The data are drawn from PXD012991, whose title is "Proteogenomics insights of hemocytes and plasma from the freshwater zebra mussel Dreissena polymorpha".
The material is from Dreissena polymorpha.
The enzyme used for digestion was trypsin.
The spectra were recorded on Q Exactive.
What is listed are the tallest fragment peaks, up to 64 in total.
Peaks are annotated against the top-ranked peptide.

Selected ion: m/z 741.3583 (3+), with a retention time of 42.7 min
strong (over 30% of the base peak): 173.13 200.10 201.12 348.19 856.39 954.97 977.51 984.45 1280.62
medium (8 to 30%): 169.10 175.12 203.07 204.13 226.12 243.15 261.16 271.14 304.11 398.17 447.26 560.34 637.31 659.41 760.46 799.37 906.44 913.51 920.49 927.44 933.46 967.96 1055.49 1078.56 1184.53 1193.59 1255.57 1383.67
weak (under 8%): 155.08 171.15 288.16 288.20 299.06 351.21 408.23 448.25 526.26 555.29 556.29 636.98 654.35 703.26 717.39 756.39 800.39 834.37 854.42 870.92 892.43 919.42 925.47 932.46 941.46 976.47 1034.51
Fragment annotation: -
Top hit: unknown